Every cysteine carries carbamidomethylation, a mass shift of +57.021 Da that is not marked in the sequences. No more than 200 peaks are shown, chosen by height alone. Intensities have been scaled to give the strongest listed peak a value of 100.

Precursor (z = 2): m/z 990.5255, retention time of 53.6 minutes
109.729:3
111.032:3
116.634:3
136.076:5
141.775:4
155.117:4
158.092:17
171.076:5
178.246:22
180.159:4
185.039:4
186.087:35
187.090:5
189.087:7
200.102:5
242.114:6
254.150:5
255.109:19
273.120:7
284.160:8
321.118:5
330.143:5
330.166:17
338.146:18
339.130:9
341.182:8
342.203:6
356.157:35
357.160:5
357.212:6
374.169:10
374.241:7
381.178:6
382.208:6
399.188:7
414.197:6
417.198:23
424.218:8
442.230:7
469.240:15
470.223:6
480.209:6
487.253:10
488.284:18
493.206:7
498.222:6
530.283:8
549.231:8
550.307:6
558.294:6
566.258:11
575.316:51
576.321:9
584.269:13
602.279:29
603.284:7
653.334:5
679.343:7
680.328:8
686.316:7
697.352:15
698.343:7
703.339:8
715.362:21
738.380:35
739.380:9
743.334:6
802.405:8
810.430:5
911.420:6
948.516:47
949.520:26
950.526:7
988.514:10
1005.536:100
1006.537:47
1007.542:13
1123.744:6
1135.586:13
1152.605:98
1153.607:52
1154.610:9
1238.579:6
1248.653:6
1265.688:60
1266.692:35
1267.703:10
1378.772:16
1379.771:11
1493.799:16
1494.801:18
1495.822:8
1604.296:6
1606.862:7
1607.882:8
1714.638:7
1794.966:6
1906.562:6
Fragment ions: 374.241 y3 +QVK, 488.284 y4 +N, 575.316 y5 +S, 738.380 y6 +Y, 948.516 y8 +PL, 1005.536 y9 +G, 1152.605 y10 +F, 1265.688 y11 +I, 1378.772 y12 +I, 1493.799 y13 +D, 1794.966 y16 +STL, 186.087 b2 +NA, 273.120 b3 +S, 374.169 b4 +T, 487.253 b5 +L, 602.279 b6 +D, 715.362 b7 +I, 357.212 y3-NH3, 558.294 y5-NH3, 988.514 y9-NH3, 1135.586 y10-NH3, 1248.653 y11-NH3, 255.109 b3-H2O, 356.157 b4-H2O, 469.240 b5-H2O, 470.223 b5-NH3, 584.269 b6-H2O, 697.352 b7-H2O, 698.343 b7-NH3, 810.430 b8-H2O, 158.092 a2, 171.076 int(ST-H2O), 189.087 int(ST), 330.143 int(SNQ), 330.166 int(TLD), 342.203 int(LDI), 417.198 int(STLD), 493.206 int(YSNQ), 703.339 int(PLYSNQ), 136.076 immonium Y, 187.090 b2 M+1, 357.160 b4-H2O M+1, 576.321 y5 M+1, 603.284 b6 M+1, 739.380 y6 M+1, 949.520 y8 M+1, 950.526 y8 M+2, 1006.537 y9 M+1, 1007.542 y9 M+2, 1153.607 y10 M+1, 1154.610 y10 M+2, 1266.692 y11 M+1, 1267.703 y11 M+2, 1379.771 y12 M+1, 1494.801 y13 M+1
Interpretation: NASTLDIIFGPLYSNQVK
Chance of being right: 99%
Next best: nothing close
Explained intensity: 79%
Bond coverage: 13 of 17
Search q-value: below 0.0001
Neutral mass: 1979.036 Da
Stretches of unproven order: N1-A2, P11-L12, Q16-K18

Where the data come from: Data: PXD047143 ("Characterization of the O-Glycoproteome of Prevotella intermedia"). Biological source: Prevotella intermedia ATCC 25611 = DSM 20706. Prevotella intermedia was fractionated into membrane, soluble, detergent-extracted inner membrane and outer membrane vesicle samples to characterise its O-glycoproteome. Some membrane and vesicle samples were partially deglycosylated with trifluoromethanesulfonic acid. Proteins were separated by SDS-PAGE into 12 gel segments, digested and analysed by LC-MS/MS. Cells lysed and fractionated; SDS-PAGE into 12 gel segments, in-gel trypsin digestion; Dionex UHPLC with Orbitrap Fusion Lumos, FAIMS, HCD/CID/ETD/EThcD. The digestion used trypsin. Analysis was carried out on Orbitrap Fusion Lumos.